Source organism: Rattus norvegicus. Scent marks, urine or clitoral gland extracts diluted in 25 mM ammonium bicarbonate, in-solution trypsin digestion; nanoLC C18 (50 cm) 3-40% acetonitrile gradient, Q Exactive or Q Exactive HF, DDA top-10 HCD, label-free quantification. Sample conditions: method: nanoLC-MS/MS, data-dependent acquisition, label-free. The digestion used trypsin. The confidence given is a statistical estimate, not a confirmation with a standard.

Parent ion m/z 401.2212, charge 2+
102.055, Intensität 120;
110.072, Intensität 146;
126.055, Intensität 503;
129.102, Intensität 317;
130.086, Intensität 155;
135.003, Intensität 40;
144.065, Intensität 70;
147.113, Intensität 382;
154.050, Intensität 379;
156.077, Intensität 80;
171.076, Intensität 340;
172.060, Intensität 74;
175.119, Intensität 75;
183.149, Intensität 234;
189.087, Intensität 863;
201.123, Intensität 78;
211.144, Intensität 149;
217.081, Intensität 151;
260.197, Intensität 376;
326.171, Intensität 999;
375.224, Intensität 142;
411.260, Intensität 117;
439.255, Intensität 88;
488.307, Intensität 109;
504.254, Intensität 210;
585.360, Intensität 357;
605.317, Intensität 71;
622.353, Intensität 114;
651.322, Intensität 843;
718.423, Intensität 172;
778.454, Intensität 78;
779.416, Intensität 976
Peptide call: SEPLDIK (secure, 99%)
Precursor mass error: -0.2 ppm; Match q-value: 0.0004; Residues whose order the peaks leave open: S1-E2
Fragment annotation:
326.171	PLD internal
189.087	a2
147.113	y1
260.197	y2
585.360	y5
129.102	y1-18
130.086	y1-17
217.081	b2
375.224	y3
102.055	Imm-E
488.307	y4
439.255	PLDI internal